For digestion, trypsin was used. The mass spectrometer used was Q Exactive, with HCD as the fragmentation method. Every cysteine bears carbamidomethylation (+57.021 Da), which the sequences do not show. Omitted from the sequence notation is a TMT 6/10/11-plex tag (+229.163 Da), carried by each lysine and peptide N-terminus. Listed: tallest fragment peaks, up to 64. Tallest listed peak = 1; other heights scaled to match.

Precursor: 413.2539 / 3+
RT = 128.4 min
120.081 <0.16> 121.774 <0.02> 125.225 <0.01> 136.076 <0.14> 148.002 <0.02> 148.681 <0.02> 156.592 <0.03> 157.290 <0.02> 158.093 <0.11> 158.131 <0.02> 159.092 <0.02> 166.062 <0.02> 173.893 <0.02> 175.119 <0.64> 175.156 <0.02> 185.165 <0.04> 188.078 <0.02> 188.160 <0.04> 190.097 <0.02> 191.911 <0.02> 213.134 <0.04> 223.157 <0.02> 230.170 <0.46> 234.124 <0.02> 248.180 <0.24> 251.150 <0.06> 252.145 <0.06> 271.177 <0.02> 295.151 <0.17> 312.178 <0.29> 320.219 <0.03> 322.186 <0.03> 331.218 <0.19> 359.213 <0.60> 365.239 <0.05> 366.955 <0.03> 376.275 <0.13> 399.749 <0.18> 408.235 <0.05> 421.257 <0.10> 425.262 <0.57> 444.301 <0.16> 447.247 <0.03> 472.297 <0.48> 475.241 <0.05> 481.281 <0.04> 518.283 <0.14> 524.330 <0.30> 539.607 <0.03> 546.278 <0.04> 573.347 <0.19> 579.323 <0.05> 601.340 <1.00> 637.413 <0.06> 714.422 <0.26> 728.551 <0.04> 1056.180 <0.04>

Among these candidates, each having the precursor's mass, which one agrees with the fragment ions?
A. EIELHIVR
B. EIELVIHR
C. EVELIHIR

The answer is B, EIELVIHR.

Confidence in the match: 99%
Identified fragments: 175.119: y1, 312.178: y2, 156.592: y2^2, 425.262: y3, 213.134: y3^2, 524.330: y4, 637.413: y5, 359.213: b1, 472.297: b2, 601.340: b3, 714.422: b4, 158.093: y1-NH3, 295.151: y2-NH3, 408.235: y3-NH3, 331.218: a1, 444.301: a2, 573.347: a3, 223.157: IH-CO internal, 251.150: IH internal, 230.170: whole tag